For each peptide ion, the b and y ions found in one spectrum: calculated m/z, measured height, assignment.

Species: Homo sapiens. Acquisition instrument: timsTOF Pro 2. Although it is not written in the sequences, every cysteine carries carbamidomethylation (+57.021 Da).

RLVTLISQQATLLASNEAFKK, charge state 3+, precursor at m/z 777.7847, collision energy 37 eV
348.742	78	b6²⁺
369.261	54	b3
392.258	38	b7²⁺
447.738	50	y8²⁺
456.287	9	b8²⁺
470.309	35	b4
493.313	48	y4
504.280	76	y9²⁺
520.317	20	b9²⁺
555.835	36	b10²⁺
560.822	42	y10²⁺
583.393	68	b5
606.359	37	b11²⁺
611.346	80	y11²⁺
622.356	56	y5
662.901	24	b12²⁺
696.477	75	b6
710.893	9	y13²⁺
736.399	16	y6
783.509	17	b7
798.478	51	b15²⁺
823.431	45	y7
855.499	34	b16²⁺
894.468	100	y8
911.567	30	b8
920.020	20	b17²⁺
1007.552	27	y9
1039.626	46	b9
1110.663	38	b10
1120.636	36	y10
1211.711	34	b11
1221.684	34	y11
1292.721	9	y12
1324.795	33	b12
1420.779	9	y13

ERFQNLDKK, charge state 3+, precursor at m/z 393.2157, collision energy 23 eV
275.208	85	y2
286.151	60	b2
338.164	83	b5²⁺
390.235	58	y3
433.219	25	b3
503.319	83	y4
561.278	50	b4
617.362	12	y5
675.321	62	b5
903.432	100	b7

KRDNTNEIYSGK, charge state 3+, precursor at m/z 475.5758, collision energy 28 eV
204.134	100	y2
291.166	46	y3
400.230	63	b3
429.707	18	b7²⁺
454.230	33	y4
486.249	49	b8²⁺
514.273	8	b4
567.314	10	y5
615.321	66	b5
858.406	68	b7

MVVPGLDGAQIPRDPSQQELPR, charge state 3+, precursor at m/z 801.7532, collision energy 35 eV
231.116	39	b2
330.185	58	b3
385.256	26	y3
477.754	66	y8²⁺
484.259	42	b5
597.343	57	b6
613.318	45	y10²⁺
661.844	26	y11²⁺
718.386	38	y12²⁺
725.380	81	b14²⁺
773.906	18	b15²⁺
782.416	30	y13²⁺
817.934	36	y14²⁺
846.445	74	y15²⁺
903.958	57	y16²⁺
954.500	67	y8
960.500	46	y17²⁺
989.011	27	y18²⁺
1037.537	100	y19²⁺
1087.072	48	y20²⁺
1136.606	16	y21²⁺

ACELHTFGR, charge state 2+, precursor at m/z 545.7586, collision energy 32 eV
232.075	13	b2
361.118	49	b3
379.209	27	y3
480.257	35	y4
611.261	12	b5
617.315	100	y5
712.308	13	b6
730.399	27	y6
859.442	11	y7
1019.473	5	y8